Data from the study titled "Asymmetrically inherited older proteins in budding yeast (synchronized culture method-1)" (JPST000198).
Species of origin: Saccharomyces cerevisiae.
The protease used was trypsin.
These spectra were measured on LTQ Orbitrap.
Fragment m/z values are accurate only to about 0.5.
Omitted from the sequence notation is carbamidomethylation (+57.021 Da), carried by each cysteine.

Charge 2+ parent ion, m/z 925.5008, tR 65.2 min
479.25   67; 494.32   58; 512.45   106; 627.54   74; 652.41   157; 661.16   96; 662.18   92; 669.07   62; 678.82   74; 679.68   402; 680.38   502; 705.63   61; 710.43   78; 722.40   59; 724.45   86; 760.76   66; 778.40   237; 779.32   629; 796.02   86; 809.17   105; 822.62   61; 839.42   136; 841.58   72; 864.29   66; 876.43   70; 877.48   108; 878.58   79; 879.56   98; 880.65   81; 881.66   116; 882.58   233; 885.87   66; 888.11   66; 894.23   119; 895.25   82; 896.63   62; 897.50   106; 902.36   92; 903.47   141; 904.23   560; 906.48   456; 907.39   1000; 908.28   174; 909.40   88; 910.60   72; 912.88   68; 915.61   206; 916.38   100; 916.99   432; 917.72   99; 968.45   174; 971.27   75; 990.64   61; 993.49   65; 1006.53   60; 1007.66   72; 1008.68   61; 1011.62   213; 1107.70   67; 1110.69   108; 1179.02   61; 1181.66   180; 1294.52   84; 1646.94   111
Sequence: VVQTQIAVEGDATTNLGK(+6.02), 90%
Mods: a heavy SILAC label on K18
Calculated mass: 1848.9888 Da
Mass error: -1.0 ppm
Share of listed intensity explained: 19%
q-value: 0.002
Protein: Acetolactate synthase catalytic subunit, mitochondrial (ILV2, P07342)
Protein positions: 416-433
Observed mass: 1848.987 Da
Annotation:
b6-NH3 652.41
y7 710.43
b7-H2O 722.40
b8-NH3 822.62
b8 839.42
y9 882.58
precursor-H2O++ 916.99
y10-H2O 993.49
b10-H2O 1007.66
y10 1011.62
y11 1110.69
y12 1181.66